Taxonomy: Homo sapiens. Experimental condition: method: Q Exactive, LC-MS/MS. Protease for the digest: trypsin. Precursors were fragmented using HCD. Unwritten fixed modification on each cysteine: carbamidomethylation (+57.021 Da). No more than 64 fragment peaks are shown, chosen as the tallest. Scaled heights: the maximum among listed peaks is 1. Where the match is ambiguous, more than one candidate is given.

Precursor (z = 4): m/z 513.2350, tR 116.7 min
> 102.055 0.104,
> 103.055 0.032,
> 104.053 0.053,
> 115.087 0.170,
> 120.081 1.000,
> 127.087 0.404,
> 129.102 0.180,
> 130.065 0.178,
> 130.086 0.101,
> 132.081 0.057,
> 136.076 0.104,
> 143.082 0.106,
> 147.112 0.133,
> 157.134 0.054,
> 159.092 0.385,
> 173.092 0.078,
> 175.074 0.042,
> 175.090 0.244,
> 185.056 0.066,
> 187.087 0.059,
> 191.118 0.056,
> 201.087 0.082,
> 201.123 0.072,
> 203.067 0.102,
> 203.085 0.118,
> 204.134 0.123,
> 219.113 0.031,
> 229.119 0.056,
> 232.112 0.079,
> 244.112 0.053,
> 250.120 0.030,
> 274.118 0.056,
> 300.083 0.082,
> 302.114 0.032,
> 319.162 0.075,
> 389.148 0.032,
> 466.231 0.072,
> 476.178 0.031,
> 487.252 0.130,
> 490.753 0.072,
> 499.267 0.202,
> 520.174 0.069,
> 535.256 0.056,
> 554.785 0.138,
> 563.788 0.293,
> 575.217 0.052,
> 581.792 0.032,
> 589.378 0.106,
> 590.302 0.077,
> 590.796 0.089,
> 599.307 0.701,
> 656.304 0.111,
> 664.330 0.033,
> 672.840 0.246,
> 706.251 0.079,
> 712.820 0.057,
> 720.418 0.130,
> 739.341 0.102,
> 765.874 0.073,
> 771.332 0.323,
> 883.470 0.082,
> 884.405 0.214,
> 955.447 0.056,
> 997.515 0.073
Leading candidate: AMDSDWFAENYMGRKTK, probability 99%
PTMs: none | Chemical formula: C89H132N24O28S2 | Monoisotopic mass: 2048.9084 Da | Precursor error: +1.2 ppm | Cleavages seen: 10 of 16 | Protein: Trifunctional enzyme subunit beta, mitochondrial (HADHB, P55084) | Observed mass: 2048.911 Da
Peak identities: 102.06 E immonium, 104.05 M immonium, 120.08 F immonium, 129.10 y1-H2O, 130.09 y1-NH3, 136.08 Y immonium, 147.11 y1, 159.09 W immonium, 173.09 AE-CO internal, 175.09 a2, 185.06 DS-H2O internal, 191.12 FA-CO internal, 201.09 AE internal, 203.07 DS internal, 203.09 b2, 219.11 FA internal, 274.12 DW-CO internal, 302.11 DW internal, 389.15 SDW internal, 490.75 y8-NH3^2, 499.27 y8^2, 520.17 b5, 554.79 y9-H2O^2, 563.79 y9^2, 589.38 y5, 590.30 y10-H2O^2, 590.80 y10-NH3^2, 599.31 y10^2, 664.33 y11-NH3^2, 672.84 y11^2, 706.25 b6, 720.42 y6, 765.87 y12^2, 883.47 y7, 997.52 y8